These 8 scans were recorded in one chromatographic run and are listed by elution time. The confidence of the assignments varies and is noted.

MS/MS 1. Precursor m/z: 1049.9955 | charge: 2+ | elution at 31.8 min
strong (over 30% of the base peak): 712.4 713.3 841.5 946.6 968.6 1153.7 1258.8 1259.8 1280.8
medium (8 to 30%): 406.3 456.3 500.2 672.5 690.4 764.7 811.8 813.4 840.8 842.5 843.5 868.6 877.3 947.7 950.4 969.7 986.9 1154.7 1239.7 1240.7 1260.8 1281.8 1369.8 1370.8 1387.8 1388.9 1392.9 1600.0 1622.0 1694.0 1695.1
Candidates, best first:
1) ISYNPDEPSKPSNIESATK with a sodium ion in place of a proton (+21.982 Da) (unlocalised) (confidence 0.40)
2) none of these (confidence 0.60)
Peaks accounted for:
406.3 → y4
712.4 → b6
713.3 → b6 13C
811.8 → y15^2
813.4 → a7
841.5 → b7
842.5 → b7 13C
868.6 → y16^2
946.6 → y9
947.7 → y9 13C
1153.7 → b10
1154.7 → b10 13C
1240.7 → y12-H2O
1258.8 → y12
1259.8 → y12 13C
1369.8 → y13-H2O
1387.8 → y13
1622.0 → y15
1694.0 → b15
1695.1 → b15 13C

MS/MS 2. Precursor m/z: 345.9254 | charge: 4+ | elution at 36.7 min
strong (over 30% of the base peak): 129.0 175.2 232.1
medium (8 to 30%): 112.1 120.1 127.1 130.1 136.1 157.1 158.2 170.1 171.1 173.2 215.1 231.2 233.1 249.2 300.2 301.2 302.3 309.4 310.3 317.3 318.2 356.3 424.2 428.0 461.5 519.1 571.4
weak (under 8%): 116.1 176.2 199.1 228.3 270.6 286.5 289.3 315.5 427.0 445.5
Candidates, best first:
1) VKVDEVGAEALGR and a calcium ion in place of two protons (+37.947 Da), position not fixed by the fragments (confidence 0.90)
Peaks accounted for:
157.1 → y1-H2O
158.2 → y1-NH3
173.2 → y3^2
175.2 → y1
215.1 → y2-NH3
228.3 → b2
232.1 → y2
286.5 → b5^2
310.3 → b3-NH3
356.3 → y7^2
424.2 → b4-H2O
571.4 → b5

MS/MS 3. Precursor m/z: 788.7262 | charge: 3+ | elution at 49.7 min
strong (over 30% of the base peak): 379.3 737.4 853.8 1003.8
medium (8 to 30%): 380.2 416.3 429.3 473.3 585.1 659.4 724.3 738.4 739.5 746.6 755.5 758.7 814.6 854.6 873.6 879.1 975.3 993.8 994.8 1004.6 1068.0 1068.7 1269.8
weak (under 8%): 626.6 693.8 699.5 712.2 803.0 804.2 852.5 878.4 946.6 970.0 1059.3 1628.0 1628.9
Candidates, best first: unidentified

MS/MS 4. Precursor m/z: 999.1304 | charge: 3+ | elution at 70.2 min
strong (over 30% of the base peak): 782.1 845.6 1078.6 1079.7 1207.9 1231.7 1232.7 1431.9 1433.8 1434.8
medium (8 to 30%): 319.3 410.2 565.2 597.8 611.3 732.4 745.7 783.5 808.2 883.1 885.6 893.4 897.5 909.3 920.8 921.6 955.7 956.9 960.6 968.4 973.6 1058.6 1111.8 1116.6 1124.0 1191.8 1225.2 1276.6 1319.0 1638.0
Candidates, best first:
1) GNLEDFFHRN[Deamidated]SDGFFTHKLHEFDGK (confidence 0.40)
2) GN[Deamidated]LEDFFHRNSDGFFTHKLHEFDGK (confidence 0.25)
3) none of these (confidence 0.35)
Peaks accounted for, taking the likeliest candidate:
319.3 → y3
732.4 → y6
782.1 → y13^2
845.6 → y7
883.1 → y15^2
955.7 → y8-H2O
960.6 → b8
973.6 → y8
1116.6 → b9
1231.7 → b10
1232.7 → b10 13C
1433.8 → b12
1434.8 → b12 13C

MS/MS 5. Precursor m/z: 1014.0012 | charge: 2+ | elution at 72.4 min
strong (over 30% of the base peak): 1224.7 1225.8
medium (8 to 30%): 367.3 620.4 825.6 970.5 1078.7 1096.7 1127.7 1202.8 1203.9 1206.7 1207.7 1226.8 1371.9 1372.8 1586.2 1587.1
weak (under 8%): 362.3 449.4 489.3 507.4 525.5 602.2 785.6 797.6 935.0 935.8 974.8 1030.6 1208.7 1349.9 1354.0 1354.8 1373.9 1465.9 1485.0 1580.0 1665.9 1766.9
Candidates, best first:
1) SAPSVTLFPPSTEELSTNK and a sodium ion in place of a proton (+21.982 Da), position not fixed by the fragments (confidence 0.90)
Peaks accounted for:
362.3 → y3
449.4 → y4
525.5 → b6-H2O
785.6 → b8-H2O
825.6 → y7-NH3
935.0 → y17^2
970.5 → y18^2
1030.6 → y9
1127.7 → y10
1206.7 → y11-H2O
1207.7 → y11-NH3
1208.7 → y11-NH3 13C
1224.7 → y11
1225.8 → y11 13C
1354.8 → y12-NH3
1371.9 → y12
1372.8 → y12 13C
1465.9 → b14
1485.0 → y13
1665.9 → b16
1766.9 → b17

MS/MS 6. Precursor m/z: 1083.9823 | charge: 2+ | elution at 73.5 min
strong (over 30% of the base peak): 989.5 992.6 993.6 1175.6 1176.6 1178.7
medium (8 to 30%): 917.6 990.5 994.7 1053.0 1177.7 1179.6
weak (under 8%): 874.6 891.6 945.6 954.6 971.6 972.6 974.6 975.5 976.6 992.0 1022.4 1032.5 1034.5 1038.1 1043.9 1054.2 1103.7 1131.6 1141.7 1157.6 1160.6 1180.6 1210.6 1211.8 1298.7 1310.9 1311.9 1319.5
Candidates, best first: none found

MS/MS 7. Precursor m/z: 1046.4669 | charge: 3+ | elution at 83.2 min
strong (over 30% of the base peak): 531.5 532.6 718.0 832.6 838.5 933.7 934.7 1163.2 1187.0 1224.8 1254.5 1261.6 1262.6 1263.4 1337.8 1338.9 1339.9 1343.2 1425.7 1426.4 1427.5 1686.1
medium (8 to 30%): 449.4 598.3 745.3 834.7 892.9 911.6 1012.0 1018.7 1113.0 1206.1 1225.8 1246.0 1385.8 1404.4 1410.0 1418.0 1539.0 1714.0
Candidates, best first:
1) FGSYC[Carbamidomethyl]PTTC[Carbamidomethyl]GIADFLSNYQTSVDKDLR with a sodium ion in place of a proton (+21.982 Da) (unlocalised) (confidence 0.90)
Peaks accounted for:
531.5 → y4
598.3 → b5-NH3
718.0 → b13-H2O^2
832.6 → y7
834.7 → y14-H2O^2
933.7 → y8
934.7 → y8 13C
1113.0 → y19^2
1163.2 → y20^2
1224.8 → y10
1225.8 → y10 13C
1262.6 → y22^2
1338.9 → y11
1425.7 → b25^2 or y12
1539.0 → y13
1686.1 → y14

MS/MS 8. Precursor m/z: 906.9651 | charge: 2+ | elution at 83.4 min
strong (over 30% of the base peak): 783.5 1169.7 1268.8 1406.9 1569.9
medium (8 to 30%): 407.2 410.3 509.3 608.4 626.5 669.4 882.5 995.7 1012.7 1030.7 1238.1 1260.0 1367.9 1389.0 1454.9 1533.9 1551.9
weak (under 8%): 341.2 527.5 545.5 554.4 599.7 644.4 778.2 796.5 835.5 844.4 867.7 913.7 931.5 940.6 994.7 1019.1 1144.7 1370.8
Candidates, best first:
1) TGTVSVVC[Propionamide]LVNDFYPK (confidence 0.90)
Peaks accounted for:
341.2 → b4-H2O
407.2 → y3
527.5 → b6-H2O
545.5 → b6
554.4 → y4
626.5 → b7-H2O
644.4 → b7
669.4 → y5
783.5 → y6
882.5 → y7
913.7 → b9-H2O
931.5 → b9
995.7 → y8
1012.7 → b10-H2O
1030.7 → b10
1144.7 → b11
1169.7 → y9
1268.8 → y10
1367.9 → y11
1406.9 → b13
1454.9 → y12
1551.9 → b14-H2O
1569.9 → b14

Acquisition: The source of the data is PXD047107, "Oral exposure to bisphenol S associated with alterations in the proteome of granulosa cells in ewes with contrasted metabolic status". The sample material stems from Ovis aries. Granulosa cells lysed in SDS buffer; 50 µg protein run on SDS-PAGE, cut into 4 strips, in-gel reduced, alkylated, trypsin digested, C18 cleaned; nanoLC (C18, 90 min gradient) on LTQ Orbitrap Velos Pro, positive DDA top-20 CID. Enzymatic digestion was performed using trypsin. The instrument used was LTQ Orbitrap Velos. Fragment tolerance: 0.5 m/z.